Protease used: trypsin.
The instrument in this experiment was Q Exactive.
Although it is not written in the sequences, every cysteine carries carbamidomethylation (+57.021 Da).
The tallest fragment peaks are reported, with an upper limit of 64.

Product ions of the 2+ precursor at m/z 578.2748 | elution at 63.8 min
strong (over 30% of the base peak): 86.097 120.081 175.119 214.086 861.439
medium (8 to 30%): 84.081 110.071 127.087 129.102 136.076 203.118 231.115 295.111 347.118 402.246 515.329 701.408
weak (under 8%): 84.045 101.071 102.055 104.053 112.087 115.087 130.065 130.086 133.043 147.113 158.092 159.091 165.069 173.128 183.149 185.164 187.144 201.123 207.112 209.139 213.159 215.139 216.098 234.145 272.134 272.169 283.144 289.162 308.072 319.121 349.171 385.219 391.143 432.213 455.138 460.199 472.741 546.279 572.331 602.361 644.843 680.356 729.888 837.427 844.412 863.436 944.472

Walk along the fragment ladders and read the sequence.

Taking the precursor at m/z 578.2748 with its charge of 2+, we get a neutral mass of 1154.535 Da.

y-ion ladder, read starting at the C-terminus, from H2O plus a proton (19.018):
y1 175.119: +156.101 = R
y2 289.162: +114.043 = N
y3 402.246: +113.084 = L/I
y4 515.329: +113.083 = L/I
y5 701.408: +186.079 = W
y6 861.439: +160.031 = C(+57.02)
Last y -> MH+ (whole peptide): 294.10 = tentatively F + M(+15.99), or M + Y, order unknown

From a start of one proton (1.007), the b ions read from the N-terminal end:
b2 295.111: +294.104 = tentatively F + M(+15.99), or M + Y, order unknown
b3 455.138: +160.027 = C(+57.02)

The steps fix [294.104]CWLLNR, where a mass stands for residues that they leave open. Any L could be I.

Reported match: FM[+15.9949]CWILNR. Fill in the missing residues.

294.104 Da is FM[+15.9949], whose residues add up to 294.104.
Its calculated mass is 1154.537 Da, and the precursor gives 1154.535.

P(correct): 0.99
Ions assigned: 86.097 [immonium L/I]; 104.053 [immonium M]; 112.087 [immonium R-NH3]; 120.081 [immonium F]; 133.043 [immonium C(cam)]; 158.092 [y1-NH3]; 159.091 [immonium W]; 175.119 [y1]; 231.115 [b2-CH4SO]; 272.134 [y2-NH3]; 289.162 [y2]; 295.111 [b2]; 308.072 [int(M[+15.9949]C)]; 319.121 [int(CW-CO)]; 347.118 [int(CW)]; 385.219 [y3-NH3]; 391.143 [b3-CH4SO]; 402.246 [y3]; 455.138 [b3]; 460.199 [int(CWI)]; 515.329 [y4]; 546.279 [precursor-CH4SO 2+]; 701.408 [y5]; 844.412 [y6-NH3]; 861.439 [y6]; 944.472 [y7-CH4SO]